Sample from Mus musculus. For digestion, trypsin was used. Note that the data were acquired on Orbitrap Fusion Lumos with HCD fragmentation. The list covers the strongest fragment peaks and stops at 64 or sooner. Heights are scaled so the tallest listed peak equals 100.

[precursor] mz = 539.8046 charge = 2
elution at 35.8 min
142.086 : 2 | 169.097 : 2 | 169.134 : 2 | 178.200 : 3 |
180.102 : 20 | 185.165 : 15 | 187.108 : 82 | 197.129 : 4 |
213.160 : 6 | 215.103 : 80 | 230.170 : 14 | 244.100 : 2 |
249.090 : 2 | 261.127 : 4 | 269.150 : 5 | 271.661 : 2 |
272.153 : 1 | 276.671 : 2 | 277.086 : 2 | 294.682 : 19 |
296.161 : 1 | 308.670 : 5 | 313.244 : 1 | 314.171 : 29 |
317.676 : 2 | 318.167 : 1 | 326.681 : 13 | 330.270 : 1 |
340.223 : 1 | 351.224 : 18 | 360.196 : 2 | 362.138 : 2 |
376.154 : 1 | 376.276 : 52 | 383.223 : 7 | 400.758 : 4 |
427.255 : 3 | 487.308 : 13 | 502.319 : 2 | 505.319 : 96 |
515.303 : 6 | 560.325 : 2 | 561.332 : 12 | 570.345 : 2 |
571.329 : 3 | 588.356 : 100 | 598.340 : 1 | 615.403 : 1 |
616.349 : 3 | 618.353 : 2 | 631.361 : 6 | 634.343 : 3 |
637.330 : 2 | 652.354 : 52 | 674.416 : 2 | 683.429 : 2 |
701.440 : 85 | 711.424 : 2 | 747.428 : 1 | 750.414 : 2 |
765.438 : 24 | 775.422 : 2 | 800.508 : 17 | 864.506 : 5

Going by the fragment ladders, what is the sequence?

Precursor m/z 539.8046, charge 2+, neutral mass 1077.595 Da.

y series | from C-terminus | start H2O + H+ (19.018):
y1 376.276: +357.258 = K(+229.16)
y2 505.319: +129.043 = E
y3 652.354: +147.035 = M(+15.99)
y4 765.438: +113.084 = L/I
y5 864.506: +99.068 = V
Last y ion to whole peptide (MH+): 214.10 = a mass that would fit D + V

b series | from N-terminus | start H+ (1.007):
b2 215.103: +214.096 = a mass that would fit D + V
b3 314.171: +99.068 = V
b4 427.255: +113.084 = L/I
MH+ minus water minus the last b ion: 633.34 = residues not identified by this step

That gives <gap 214.096>VLM(ox)EK(tmt); these steps do not settle the rest. I and L are not distinguished.

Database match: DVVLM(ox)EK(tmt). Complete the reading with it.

214.096 = DV (calculated 214.095)
Peptide mass: 1077.594 Da (calculated).

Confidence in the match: high
Peak annotations: y3-CH4SO (588.356), y2 (505.319), y4-CH4SO (701.440), a2 (187.108), b2 (215.103), y3 (652.354), y1 (376.276), b3 (314.171), y4 (765.438), y4-CH4SO++ (351.224), y5-CH4SO (800.508), internal VL-CO (185.165), intact tag (230.170), y2-H2O (487.308), y4++ (383.223), internal VL (213.160), y5 (864.506), internal LM(ox) (261.127), y3-H2O (634.343), b4 (427.255), internal M(ox)E (277.086), internal M(ox)E-CO (249.090), internal VLM(ox) (360.196), y4-H2O (747.428), b3-H2O (296.161)